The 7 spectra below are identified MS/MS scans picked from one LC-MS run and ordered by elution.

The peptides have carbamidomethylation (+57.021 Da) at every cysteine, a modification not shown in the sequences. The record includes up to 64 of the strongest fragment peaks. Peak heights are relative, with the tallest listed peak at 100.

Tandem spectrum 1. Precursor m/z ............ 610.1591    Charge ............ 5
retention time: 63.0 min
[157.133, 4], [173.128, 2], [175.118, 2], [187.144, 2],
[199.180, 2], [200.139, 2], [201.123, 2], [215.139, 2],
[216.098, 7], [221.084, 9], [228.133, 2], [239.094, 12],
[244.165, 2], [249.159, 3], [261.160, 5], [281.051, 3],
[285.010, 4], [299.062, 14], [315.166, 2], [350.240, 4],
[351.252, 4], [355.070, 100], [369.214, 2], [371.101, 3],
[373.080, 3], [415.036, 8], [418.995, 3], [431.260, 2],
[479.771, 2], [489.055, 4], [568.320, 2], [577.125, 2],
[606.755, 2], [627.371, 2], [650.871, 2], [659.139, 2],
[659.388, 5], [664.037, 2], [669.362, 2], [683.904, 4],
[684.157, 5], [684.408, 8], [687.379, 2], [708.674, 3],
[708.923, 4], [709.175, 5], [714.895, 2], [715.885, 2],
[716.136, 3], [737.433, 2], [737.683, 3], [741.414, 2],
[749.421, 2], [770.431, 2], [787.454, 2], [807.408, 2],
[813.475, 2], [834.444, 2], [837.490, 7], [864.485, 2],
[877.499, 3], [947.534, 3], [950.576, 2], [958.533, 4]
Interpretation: TNVVQSMLARRSLTAVLQKLGVLHVGQK
Confidence in the match: 90%
Chemical formula: C133H236N42O37S | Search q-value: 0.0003 | Taxon: Drosophila melanogaster | Stretches of unproven order: T1-N2, V4-V16, L17-K19, G21-L23, V25-K28
Assignments:
[157.133, 4] "?", [173.128, 2] "?", [175.118, 2] "?", [187.144, 2] "?",
[199.180, 2] "?", [200.139, 2] "?", [201.123, 2] "?", [215.139, 2] "?",
[216.098, 7] "b2", [221.084, 9] "?", [228.133, 2] "?", [239.094, 12] "?",
[244.165, 2] "?", [249.159, 3] "?", [261.160, 5] "?", [281.051, 3] "?",
[285.010, 4] "?", [299.062, 14] "?", [315.166, 2] "b3", [350.240, 4] "?",
[351.252, 4] "?", [355.070, 100] "?", [369.214, 2] "?", [371.101, 3] "?",
[373.080, 3] "?", [415.036, 8] "?", [418.995, 3] "?", [431.260, 2] "y4",
[479.771, 2] "?", [489.055, 4] "?", [568.320, 2] "y5", [577.125, 2] "?",
[606.755, 2] "precursor-NH3⁵⁺", [627.371, 2] "?", [650.871, 2] "?", [659.139, 2] "?",
[659.388, 5] "?", [664.037, 2] "?", [669.362, 2] "?", [683.904, 4] "?",
[684.157, 5] "?", [684.408, 8] "?", [687.379, 2] "?", [708.674, 3] "?",
[708.923, 4] "?", [709.175, 5] "?", [714.895, 2] "?", [715.885, 2] "?",
[716.136, 3] "?", [737.433, 2] "b20³⁺", [737.683, 3] "?", [741.414, 2] "?",
[749.421, 2] "?", [770.431, 2] "b14-H2O²⁺", [787.454, 2] "?", [807.408, 2] "?",
[813.475, 2] "?", [834.444, 2] "?", [837.490, 7] "y8", [864.485, 2] "b16²⁺",
[877.499, 3] "?", [947.534, 3] "?", [950.576, 2] "y9", [958.533, 4] "?"

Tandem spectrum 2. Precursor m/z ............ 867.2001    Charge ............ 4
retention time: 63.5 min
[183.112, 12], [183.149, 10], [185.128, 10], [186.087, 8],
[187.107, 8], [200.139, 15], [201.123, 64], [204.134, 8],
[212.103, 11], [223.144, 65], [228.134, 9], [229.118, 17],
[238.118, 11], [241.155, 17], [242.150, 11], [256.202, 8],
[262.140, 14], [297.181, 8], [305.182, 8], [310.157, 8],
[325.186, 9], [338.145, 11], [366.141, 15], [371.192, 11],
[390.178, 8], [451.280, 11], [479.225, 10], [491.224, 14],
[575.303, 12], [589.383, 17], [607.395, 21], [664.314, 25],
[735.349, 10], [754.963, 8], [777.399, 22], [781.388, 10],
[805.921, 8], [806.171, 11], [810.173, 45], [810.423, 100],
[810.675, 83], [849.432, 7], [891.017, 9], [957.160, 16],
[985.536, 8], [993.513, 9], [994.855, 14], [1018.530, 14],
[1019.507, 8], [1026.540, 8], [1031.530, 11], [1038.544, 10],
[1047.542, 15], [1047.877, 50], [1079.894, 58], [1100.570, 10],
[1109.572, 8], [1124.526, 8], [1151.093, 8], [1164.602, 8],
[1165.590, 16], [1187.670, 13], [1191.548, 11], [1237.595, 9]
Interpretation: DLPSALALARESEATIERTNFAATYAKALEDK
Confidence in the match: 90%
Chemical formula: C151H245N41O52 | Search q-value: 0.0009 | Taxon: Drosophila melanogaster | Stretches of unproven order: D1-L2, A7-A22, T24-K27, A28-E30, D31-K32
Assignments:
[183.112, 12] "?", [183.149, 10] "?", [185.128, 10] "?", [186.087, 8] "?",
[187.107, 8] "?", [200.139, 15] "?", [201.123, 64] "a2", [204.134, 8] "?",
[212.103, 11] "?", [223.144, 65] "?", [228.134, 9] "?", [229.118, 17] "b2",
[238.118, 11] "?", [241.155, 17] "?", [242.150, 11] "?", [256.202, 8] "?",
[262.140, 14] "y2", [297.181, 8] "?", [305.182, 8] "?", [310.157, 8] "?",
[325.186, 9] "?", [338.145, 11] "?", [366.141, 15] "?", [371.192, 11] "?",
[390.178, 8] "?", [451.280, 11] "?", [479.225, 10] "?", [491.224, 14] "?",
[575.303, 12] "y5", [589.383, 17] "?", [607.395, 21] "?", [664.314, 25] "?",
[735.349, 10] "?", [754.963, 8] "?", [777.399, 22] "?", [781.388, 10] "?",
[805.921, 8] "?", [806.171, 11] "?", [810.173, 45] "y30⁴⁺", [810.423, 100] "y30⁴⁺ iso1",
[810.675, 83] "y30⁴⁺ iso2", [849.432, 7] "?", [891.017, 9] "?", [957.160, 16] "y26³⁺",
[985.536, 8] "?", [993.513, 9] "?", [994.855, 14] "y27³⁺", [1018.530, 14] "y28³⁺",
[1019.507, 8] "?", [1026.540, 8] "?", [1031.530, 11] "?", [1038.544, 10] "y9",
[1047.542, 15] "y29³⁺", [1047.877, 50] "y29³⁺ iso1", [1079.894, 58] "y30³⁺", [1100.570, 10] "?",
[1109.572, 8] "y10", [1124.526, 8] "?", [1151.093, 8] "?", [1164.602, 8] "?",
[1165.590, 16] "?", [1187.670, 13] "?", [1191.548, 11] "?", [1237.595, 9] "?"
Likely interfering peptide: LAGEIVNKTLKAVIGLCVVDASVREICTQGDNQLTEETGK [z=5] - 185.128 [b2]; 204.134 [y2]; 242.150 [b3]; 305.182 [y3]; 371.192 [b4]; 664.314 [y6]; 777.399 [y7]; 1191.548 [y11]

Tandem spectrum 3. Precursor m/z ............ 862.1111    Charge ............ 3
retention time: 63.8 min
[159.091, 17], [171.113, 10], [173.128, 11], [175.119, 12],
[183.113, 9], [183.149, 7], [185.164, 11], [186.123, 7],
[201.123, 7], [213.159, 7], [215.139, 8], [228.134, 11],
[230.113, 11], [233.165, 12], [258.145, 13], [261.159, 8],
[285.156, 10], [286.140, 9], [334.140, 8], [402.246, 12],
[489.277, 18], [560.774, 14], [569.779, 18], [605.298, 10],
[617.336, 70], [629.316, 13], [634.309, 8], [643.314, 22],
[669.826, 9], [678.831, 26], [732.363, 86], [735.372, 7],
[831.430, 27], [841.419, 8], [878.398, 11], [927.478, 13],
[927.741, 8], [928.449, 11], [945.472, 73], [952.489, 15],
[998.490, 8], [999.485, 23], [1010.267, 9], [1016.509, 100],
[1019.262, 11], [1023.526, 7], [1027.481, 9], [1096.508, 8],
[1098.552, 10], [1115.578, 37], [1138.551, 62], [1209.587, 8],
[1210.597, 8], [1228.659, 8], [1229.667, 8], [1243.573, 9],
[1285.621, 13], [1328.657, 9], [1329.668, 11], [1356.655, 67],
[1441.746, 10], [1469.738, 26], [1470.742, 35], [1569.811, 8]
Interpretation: LFTARSFEADFALVANVDGASGGLR
Confidence in the match: 99%
Chemical formula: C115H178N32O36 | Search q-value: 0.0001 | Taxon: Drosophila melanogaster | Stretches of unproven order: L1-F2, T3-R5, S6-E8, G19-A20, G22-L24
Assignments:
[159.091, 17] "?", [171.113, 10] "int(VA)", [173.128, 11] "?", [175.119, 12] "y1",
[183.113, 9] "?", [183.149, 7] "?", [185.164, 11] "int(LV-CO)", [186.123, 7] "?",
[201.123, 7] "?", [213.159, 7] "int(LV)", [215.139, 8] "?", [228.134, 11] "int(GGL)",
[230.113, 11] "?", [233.165, 12] "a2", [258.145, 13] "?", [261.159, 8] "b2",
[285.156, 10] "int(VAN)", [286.140, 9] "?", [334.140, 8] "int(ADF)", [402.246, 12] "y4",
[489.277, 18] "y5", [560.774, 14] "b10-H2O²⁺", [569.779, 18] "b10²⁺", [605.298, 10] "?",
[617.336, 70] "y7", [629.316, 13] "?", [634.309, 8] "b11-H2O²⁺", [643.314, 22] "b11²⁺",
[669.826, 9] "b12-H2O²⁺", [678.831, 26] "b12²⁺", [732.363, 86] "y8", [735.372, 7] "b13²⁺",
[831.430, 27] "y9", [841.419, 8] "?", [878.398, 11] "?", [927.478, 13] "?",
[927.741, 8] "?", [928.449, 11] "y10-NH3", [945.472, 73] "y10", [952.489, 15] "b8",
[998.490, 8] "y20²⁺", [999.485, 23] "y11-NH3", [1010.267, 9] "?", [1016.509, 100] "y11",
[1019.262, 11] "?", [1023.526, 7] "b9", [1027.481, 9] "?", [1096.508, 8] "?",
[1098.552, 10] "y12-NH3", [1115.578, 37] "y12", [1138.551, 62] "b10", [1209.587, 8] "?",
[1210.597, 8] "?", [1228.659, 8] "y13", [1229.667, 8] "y13 iso1", [1243.573, 9] "?",
[1285.621, 13] "b11", [1328.657, 9] "a12", [1329.668, 11] "a12 iso1", [1356.655, 67] "b12",
[1441.746, 10] "a13", [1469.738, 26] "b13", [1470.742, 35] "b13 iso1", [1569.811, 8] "?"

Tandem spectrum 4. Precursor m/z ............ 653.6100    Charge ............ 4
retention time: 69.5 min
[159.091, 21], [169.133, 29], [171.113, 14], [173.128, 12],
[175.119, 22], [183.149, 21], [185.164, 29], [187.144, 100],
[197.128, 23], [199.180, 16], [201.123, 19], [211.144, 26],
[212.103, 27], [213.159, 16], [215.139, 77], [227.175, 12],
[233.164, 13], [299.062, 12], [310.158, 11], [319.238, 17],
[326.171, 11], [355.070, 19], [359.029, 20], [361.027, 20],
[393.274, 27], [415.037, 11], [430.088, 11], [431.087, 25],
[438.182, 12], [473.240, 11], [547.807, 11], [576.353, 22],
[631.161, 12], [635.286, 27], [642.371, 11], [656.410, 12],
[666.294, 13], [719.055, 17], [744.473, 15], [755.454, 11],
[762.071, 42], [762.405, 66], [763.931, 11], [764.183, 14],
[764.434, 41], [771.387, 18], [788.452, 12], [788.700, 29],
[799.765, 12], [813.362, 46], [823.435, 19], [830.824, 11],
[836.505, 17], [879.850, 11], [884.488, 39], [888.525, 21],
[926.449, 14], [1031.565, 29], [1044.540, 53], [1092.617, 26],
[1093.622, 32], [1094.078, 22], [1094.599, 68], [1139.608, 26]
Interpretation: TLLPVETSRFQSISSEFLGLMKK
Confidence in the match: 90%
Chemical formula: C118H195N29O35S | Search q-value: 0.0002 | Taxon: Drosophila melanogaster | Stretches of unproven order: T1-L2, E6-I13, S14-E16, F17-L18, G19-K23
Assignments:
[159.091, 21] "?", [169.133, 29] "?", [171.113, 14] "?", [173.128, 12] "?",
[175.119, 22] "?", [183.149, 21] "?", [185.164, 29] "?", [187.144, 100] "a2",
[197.128, 23] "b2-H2O", [199.180, 16] "?", [201.123, 19] "?", [211.144, 26] "?",
[212.103, 27] "?", [213.159, 16] "?", [215.139, 77] "b2", [227.175, 12] "?",
[233.164, 13] "?", [299.062, 12] "?", [310.158, 11] "?", [319.238, 17] "?",
[326.171, 11] "int(PVE)", [355.070, 19] "?", [359.029, 20] "?", [361.027, 20] "?",
[393.274, 27] "?", [415.037, 11] "?", [430.088, 11] "?", [431.087, 25] "?",
[438.182, 12] "?", [473.240, 11] "?", [547.807, 11] "?", [576.353, 22] "y5",
[631.161, 12] "?", [635.286, 27] "?", [642.371, 11] "?", [656.410, 12] "?",
[666.294, 13] "?", [719.055, 17] "?", [744.473, 15] "?", [755.454, 11] "?",
[762.071, 42] "y20³⁺", [762.405, 66] "y20³⁺ iso1", [763.931, 11] "?", [764.183, 14] "?",
[764.434, 41] "?", [771.387, 18] "?", [788.452, 12] "?", [788.700, 29] "?",
[799.765, 12] "y21³⁺", [813.362, 46] "?", [823.435, 19] "?", [830.824, 11] "?",
[836.505, 17] "y7", [879.850, 11] "?", [884.488, 39] "?", [888.525, 21] "?",
[926.449, 14] "?", [1031.565, 29] "?", [1044.540, 53] "y18²⁺", [1092.617, 26] "?",
[1093.622, 32] "?", [1094.078, 22] "y19²⁺", [1094.599, 68] "?", [1139.608, 26] "y10"

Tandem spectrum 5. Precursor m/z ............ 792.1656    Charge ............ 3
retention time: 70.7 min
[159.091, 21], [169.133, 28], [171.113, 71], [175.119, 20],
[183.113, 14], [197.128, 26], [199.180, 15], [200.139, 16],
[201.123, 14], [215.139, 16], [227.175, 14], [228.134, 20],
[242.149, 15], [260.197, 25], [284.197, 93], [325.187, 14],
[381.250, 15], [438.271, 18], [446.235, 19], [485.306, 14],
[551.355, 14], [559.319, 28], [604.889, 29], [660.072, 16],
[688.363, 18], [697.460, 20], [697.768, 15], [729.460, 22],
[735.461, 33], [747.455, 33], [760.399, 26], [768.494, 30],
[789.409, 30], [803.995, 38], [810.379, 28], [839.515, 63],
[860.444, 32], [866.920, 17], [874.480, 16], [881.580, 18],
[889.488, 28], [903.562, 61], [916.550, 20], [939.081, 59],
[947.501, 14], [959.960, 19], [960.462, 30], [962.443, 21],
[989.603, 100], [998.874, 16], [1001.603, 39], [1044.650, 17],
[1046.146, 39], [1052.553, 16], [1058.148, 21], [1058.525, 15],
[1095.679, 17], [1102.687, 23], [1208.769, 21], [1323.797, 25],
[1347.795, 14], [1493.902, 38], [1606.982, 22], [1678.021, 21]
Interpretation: AVLLTAKAIGLDLELRPINLLK
Confidence in the match: 99%
Chemical formula: C110H196N28O29 | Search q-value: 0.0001 | Stretches of unproven order: A1-V2, G10-L11, E14-R16, P17-N19, L21-K22
Assignments:
[159.091, 21] "?", [169.133, 28] "?", [171.113, 71] "b2", [175.119, 20] "?",
[183.113, 14] "?", [197.128, 26] "int(LT-H2O)", [199.180, 15] "int(LL-CO)", [200.139, 16] "int(AK)",
[201.123, 14] "?", [215.139, 16] "int(LT)", [227.175, 14] "int(LL)", [228.134, 20] "int(IN)",
[242.149, 15] "int(AIG)", [260.197, 25] "y2", [284.197, 93] "b3", [325.187, 14] "int(PIN)",
[381.250, 15] "?", [438.271, 18] "int(PINL)", [446.235, 19] "?", [485.306, 14] "?",
[551.355, 14] "b6-H2O", [559.319, 28] "?", [604.889, 29] "y10²⁺", [660.072, 16] "?",
[688.363, 18] "?", [697.460, 20] "b7", [697.768, 15] "y19³⁺", [729.460, 22] "?",
[735.461, 33] "y20³⁺", [747.455, 33] "y13²⁺", [760.399, 26] "?", [768.494, 30] "b8",
[789.409, 30] "?", [803.995, 38] "y14²⁺", [810.379, 28] "?", [839.515, 63] "b16²⁺",
[860.444, 32] "?", [866.920, 17] "?", [874.480, 16] "?", [881.580, 18] "b9",
[889.488, 28] "?", [903.562, 61] "y16²⁺", [916.550, 20] "?", [939.081, 59] "y17²⁺",
[947.501, 14] "?", [959.960, 19] "?", [960.462, 30] "?", [962.443, 21] "?",
[989.603, 100] "y18²⁺", [998.874, 16] "?", [1001.603, 39] "b19²⁺", [1044.650, 17] "?",
[1046.146, 39] "y19²⁺", [1052.553, 16] "?", [1058.148, 21] "b20²⁺", [1058.525, 15] "?",
[1095.679, 17] "y9", [1102.687, 23] "y20²⁺", [1208.769, 21] "y10", [1323.797, 25] "y11",
[1347.795, 14] "?", [1493.902, 38] "y13", [1606.982, 22] "y14", [1678.021, 21] "b16"
Likely interfering peptide: KQFGDAIYNFQSMQHQIATVATEIEAAR [z=4] - 175.119 [y1]; 446.235 [y4]; 559.319 [y5]; 688.363 [y6]; 760.399 [b7]; 789.409 [y7]; 860.444 [y8]

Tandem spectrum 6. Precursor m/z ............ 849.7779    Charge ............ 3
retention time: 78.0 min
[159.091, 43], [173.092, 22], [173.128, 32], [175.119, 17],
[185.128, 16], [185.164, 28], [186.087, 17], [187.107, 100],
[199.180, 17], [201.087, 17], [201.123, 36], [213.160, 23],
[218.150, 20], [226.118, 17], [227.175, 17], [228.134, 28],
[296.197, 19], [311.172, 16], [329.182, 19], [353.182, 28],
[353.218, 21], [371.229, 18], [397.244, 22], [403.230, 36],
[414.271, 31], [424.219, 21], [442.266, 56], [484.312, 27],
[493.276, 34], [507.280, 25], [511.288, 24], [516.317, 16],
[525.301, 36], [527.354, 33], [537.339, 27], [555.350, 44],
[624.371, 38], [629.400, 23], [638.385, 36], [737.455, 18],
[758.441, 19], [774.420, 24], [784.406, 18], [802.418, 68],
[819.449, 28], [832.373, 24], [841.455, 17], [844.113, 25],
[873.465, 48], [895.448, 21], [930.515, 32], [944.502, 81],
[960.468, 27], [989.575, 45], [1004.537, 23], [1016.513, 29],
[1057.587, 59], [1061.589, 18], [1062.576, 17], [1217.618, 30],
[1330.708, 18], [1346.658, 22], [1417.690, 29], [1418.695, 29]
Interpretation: EAAFRNIKTVAECLADELINAAK
Confidence in the match: 99%
Chemical formula: C110H183N31O36S | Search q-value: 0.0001 | Taxon: Drosophila melanogaster | Stretches of unproven order: E1-A2, A3-I7, T9-V10, N20-A21, A22-K23
Assignments:
[159.091, 43] "?", [173.092, 22] "a2", [173.128, 32] "?", [175.119, 17] "?",
[185.128, 16] "?", [185.164, 28] "?", [186.087, 17] "?", [187.107, 100] "?",
[199.180, 17] "?", [201.087, 17] "b2", [201.123, 36] "y2-NH3", [213.160, 23] "?",
[218.150, 20] "y2", [226.118, 17] "?", [227.175, 17] "?", [228.134, 28] "?",
[296.197, 19] "?", [311.172, 16] "?", [329.182, 19] "?", [353.182, 28] "?",
[353.218, 21] "?", [371.229, 18] "?", [397.244, 22] "?", [403.230, 36] "y4",
[414.271, 31] "?", [424.219, 21] "?", [442.266, 56] "?", [484.312, 27] "?",
[493.276, 34] "?", [507.280, 25] "b9-H2O²⁺", [511.288, 24] "?", [516.317, 16] "y5",
[525.301, 36] "?", [527.354, 33] "?", [537.339, 27] "?", [555.350, 44] "?",
[624.371, 38] "?", [629.400, 23] "y6", [638.385, 36] "?", [737.455, 18] "?",
[758.441, 19] "y7", [774.420, 24] "a7", [784.406, 18] "b7-H2O", [802.418, 68] "b7",
[819.449, 28] "?", [832.373, 24] "?", [841.455, 17] "?", [844.113, 25] "precursor-NH3³⁺",
[873.465, 48] "y8", [895.448, 21] "b16²⁺", [930.515, 32] "b8", [944.502, 81] "y9",
[960.468, 27] "?", [989.575, 45] "?", [1004.537, 23] "?", [1016.513, 29] "b18²⁺",
[1057.587, 59] "y10", [1061.589, 18] "?", [1062.576, 17] "?", [1217.618, 30] "y11",
[1330.708, 18] "b12", [1346.658, 22] "y12", [1417.690, 29] "y13", [1418.695, 29] "y13 iso1"

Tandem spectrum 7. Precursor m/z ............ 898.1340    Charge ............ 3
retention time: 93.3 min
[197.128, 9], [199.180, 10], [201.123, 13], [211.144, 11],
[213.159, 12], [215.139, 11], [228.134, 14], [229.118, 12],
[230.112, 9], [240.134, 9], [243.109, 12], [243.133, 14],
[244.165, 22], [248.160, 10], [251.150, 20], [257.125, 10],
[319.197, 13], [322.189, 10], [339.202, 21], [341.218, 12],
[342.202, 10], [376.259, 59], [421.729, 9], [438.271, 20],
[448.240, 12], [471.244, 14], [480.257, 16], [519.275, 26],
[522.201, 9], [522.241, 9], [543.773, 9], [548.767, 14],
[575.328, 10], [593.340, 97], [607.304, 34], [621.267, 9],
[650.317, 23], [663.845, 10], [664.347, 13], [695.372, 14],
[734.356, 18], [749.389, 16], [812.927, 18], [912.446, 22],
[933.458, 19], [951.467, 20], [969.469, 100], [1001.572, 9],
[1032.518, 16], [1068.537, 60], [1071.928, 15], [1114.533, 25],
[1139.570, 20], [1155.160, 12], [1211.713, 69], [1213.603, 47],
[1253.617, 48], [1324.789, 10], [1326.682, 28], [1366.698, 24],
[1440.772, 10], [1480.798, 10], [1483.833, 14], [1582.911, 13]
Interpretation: LHATGIPCTYVLINAVGYVMAEATK
Confidence in the match: 99%
Chemical formula: C121H194N30O35S2 | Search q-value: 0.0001 | Taxon: Drosophila melanogaster | Stretches of unproven order: L1-H2, T4-G5, P7-T9, T24-K25
Assignments:
[197.128, 9] "?", [199.180, 10] "?", [201.123, 13] "?", [211.144, 11] "int(IP)",
[213.159, 12] "int(VL)", [215.139, 11] "?", [228.134, 14] "int(IN)", [229.118, 12] "?",
[230.112, 9] "int(ATG)", [240.134, 9] "?", [243.109, 12] "?", [243.133, 14] "?",
[244.165, 22] "?", [248.160, 10] "y2", [251.150, 20] "b2", [257.125, 10] "?",
[319.197, 13] "y3", [322.189, 10] "b3", [339.202, 21] "?", [341.218, 12] "int(LIN)",
[342.202, 10] "?", [376.259, 59] "?", [421.729, 9] "?", [438.271, 20] "?",
[448.240, 12] "y4", [471.244, 14] "?", [480.257, 16] "b5", [519.275, 26] "y5",
[522.201, 9] "int(PCTY)", [522.241, 9] "?", [543.773, 9] "?", [548.767, 14] "b10-H2O²⁺",
[575.328, 10] "b6-H2O", [593.340, 97] "b6", [607.304, 34] "b11²⁺", [621.267, 9] "int(PCTYV)",
[650.317, 23] "y6", [663.845, 10] "b12²⁺", [664.347, 13] "b12²⁺ iso1", [695.372, 14] "?",
[734.356, 18] "int(PCTYVL)", [749.389, 16] "y7", [812.927, 18] "b15²⁺", [912.446, 22] "y8",
[933.458, 19] "b9-H2O", [951.467, 20] "b9", [969.469, 100] "y9", [1001.572, 9] "?",
[1032.518, 16] "?", [1068.537, 60] "y10", [1071.928, 15] "?", [1114.533, 25] "b10",
[1139.570, 20] "y11", [1155.160, 12] "?", [1211.713, 69] "?", [1213.603, 47] "b11",
[1253.617, 48] "y12", [1324.789, 10] "?", [1326.682, 28] "b12", [1366.698, 24] "y13",
[1440.772, 10] "?", [1480.798, 10] "?", [1483.833, 14] "?", [1582.911, 13] "?"

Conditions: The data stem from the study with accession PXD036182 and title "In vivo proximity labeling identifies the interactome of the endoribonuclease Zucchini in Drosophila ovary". The biological source of the sample is Drosophila melanogaster. Sample details: material: ovary; genotype: transgenic Zucchini-TurboID; treatment: bait: Zucchini-TurboID; extract: streptavidin-enriched biotinylated peptides. Protease: trypsin. Instrument = Orbitrap Eclipse; fragmentation = HCD.